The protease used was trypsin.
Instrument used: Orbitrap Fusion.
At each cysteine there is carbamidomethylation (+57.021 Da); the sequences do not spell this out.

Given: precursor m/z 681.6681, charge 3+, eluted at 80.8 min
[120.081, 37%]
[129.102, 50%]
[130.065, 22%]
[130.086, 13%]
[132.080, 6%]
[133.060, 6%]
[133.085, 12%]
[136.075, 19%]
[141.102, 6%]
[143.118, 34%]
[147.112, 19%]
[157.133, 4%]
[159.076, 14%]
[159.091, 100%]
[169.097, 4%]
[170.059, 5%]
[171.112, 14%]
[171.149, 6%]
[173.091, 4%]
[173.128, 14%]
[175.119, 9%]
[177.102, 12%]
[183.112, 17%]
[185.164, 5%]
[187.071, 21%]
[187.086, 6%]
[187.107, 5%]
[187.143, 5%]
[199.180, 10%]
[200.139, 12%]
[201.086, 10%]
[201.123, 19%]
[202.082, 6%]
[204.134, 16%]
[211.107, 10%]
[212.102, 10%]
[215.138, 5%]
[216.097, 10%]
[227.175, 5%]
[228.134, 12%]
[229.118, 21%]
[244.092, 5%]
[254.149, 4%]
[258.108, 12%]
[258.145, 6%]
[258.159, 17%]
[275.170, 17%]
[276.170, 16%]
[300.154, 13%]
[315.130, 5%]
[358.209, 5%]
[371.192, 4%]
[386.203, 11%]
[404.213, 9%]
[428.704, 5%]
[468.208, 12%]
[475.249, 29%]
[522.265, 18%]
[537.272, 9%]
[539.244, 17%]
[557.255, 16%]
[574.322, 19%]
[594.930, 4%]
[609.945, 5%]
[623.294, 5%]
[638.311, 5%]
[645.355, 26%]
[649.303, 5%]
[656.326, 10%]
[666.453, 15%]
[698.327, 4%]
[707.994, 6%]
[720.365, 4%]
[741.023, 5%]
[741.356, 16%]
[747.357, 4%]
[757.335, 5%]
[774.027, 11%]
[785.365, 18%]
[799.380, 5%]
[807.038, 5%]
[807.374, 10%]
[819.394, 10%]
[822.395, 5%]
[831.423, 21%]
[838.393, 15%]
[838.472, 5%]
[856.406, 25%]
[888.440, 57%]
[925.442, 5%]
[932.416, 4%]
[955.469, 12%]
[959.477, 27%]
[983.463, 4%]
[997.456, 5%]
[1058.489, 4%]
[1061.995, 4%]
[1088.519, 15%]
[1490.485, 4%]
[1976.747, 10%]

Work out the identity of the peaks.
y1-H2O (129.102); y1-NH3 (130.086); y1 (147.112); y2-NH3 (187.107); a2 (201.123); y2 (204.134); b2-H2O (211.107); b2 (229.118); internal GGE (244.092); internal GEA (258.108); a3 (258.145); y3 (275.170); internal AVE (300.154); internal EAGG (315.130); internal EAAV (371.192); y4-H2O (386.203); y4 (404.213); b5-H2O (468.208); y5 (475.249); b6-H2O (539.244); b6 (557.255); y6 (574.322); b7-H2O (638.311); y7 (645.355); b7 (656.326); b8 (785.365); y9 (831.423); b9-H2O (838.393); b9 (856.406); y10 (888.440); b10 (955.469); y11 (959.477); y12 (1088.519)

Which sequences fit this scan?
EVGEAAVEAVEAGGEAVAEAGK (very high)

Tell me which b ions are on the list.
b2, b6, b7, b8, b9 and b10.

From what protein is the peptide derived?
Uncharacterized protein (CFC21_094545, A0A9R1MWP4), residues 82 to 103; the same sequence is also encoded elsewhere (other genes: 2).

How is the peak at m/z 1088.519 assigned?
Identity of m/z 1088.519: y12 - the last 12 residues (EAGGEAVAEAGK), charge 1+.